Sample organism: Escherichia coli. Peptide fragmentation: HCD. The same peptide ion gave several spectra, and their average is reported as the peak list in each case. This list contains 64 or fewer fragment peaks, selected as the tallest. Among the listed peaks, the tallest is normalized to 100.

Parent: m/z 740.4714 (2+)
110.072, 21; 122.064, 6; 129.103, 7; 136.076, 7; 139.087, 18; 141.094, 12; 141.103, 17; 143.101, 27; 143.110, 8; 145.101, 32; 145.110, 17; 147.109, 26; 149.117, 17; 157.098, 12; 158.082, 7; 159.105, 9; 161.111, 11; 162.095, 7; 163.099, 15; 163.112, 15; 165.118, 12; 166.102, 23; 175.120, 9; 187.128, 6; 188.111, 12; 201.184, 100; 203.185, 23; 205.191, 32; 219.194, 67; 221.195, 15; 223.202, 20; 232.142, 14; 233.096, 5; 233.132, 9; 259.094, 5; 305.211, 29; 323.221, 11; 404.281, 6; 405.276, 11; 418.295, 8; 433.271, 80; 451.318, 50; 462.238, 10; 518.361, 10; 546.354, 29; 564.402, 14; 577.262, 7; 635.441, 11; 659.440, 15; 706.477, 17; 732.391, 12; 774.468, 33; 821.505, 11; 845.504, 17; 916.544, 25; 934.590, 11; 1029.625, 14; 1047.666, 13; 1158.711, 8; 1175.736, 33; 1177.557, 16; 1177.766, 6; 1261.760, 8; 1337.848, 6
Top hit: (+304.21)-QLLDAALK(+304.21) (almost certain)
Modified residues: an iTRAQ 8-plex tag on the N-terminus and an iTRAQ 8-plex tag on K8; Formula: C53[13C]14H118N16[15N]2O18; Monoisotopic mass: 1478.9282 Da; Protein match: Anaerobic glycerol-3-phosphate dehydrogenase subunit C (glpC, P0A996); Taxon: Escherichia coli; Residues whose order the peaks leave open: none
Annotated peaks: 451.318 y1, 564.402 y2, 635.441 y3, 706.477 y4, 821.505 y5, 934.590 y6, 1047.666 y7, 433.271 b1, 546.354 b2, 659.440 b3, 774.468 b4, 845.504 b5, 916.544 b6, 1029.625 b7, 405.276 a1, 518.361 a2, 305.211 cleaved tag